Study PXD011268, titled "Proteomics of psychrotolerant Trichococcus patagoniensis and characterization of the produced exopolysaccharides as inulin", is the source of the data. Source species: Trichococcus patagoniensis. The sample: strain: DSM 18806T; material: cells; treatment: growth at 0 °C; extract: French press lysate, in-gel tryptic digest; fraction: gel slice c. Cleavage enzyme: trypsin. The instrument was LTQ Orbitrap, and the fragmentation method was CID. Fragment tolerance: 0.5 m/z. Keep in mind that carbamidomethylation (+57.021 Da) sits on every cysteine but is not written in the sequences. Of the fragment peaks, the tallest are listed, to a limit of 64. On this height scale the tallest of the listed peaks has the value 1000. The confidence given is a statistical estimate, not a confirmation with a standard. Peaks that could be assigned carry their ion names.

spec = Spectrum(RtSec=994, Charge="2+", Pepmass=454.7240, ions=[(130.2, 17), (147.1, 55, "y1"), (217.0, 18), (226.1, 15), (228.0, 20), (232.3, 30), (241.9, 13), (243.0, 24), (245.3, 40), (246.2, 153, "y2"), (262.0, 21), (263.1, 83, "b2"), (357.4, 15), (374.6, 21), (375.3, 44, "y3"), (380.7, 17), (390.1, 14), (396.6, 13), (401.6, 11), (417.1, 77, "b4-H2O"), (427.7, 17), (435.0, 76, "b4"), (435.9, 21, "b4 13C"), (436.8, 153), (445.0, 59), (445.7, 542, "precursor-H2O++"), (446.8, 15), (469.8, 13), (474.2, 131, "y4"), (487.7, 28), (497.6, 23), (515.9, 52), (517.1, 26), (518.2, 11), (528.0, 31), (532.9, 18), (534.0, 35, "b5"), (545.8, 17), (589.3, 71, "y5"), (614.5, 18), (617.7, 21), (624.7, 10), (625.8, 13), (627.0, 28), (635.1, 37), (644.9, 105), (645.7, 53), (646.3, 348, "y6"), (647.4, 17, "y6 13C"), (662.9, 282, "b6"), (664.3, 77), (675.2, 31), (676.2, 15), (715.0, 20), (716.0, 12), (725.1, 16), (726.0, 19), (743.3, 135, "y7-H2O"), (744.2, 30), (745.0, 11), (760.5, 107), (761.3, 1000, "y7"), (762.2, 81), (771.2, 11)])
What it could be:
1. FN[Deamidated]GDVEVK: good
Modified residues: deamidation on N2
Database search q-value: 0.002
Protein's organism: Trichococcus patagoniensis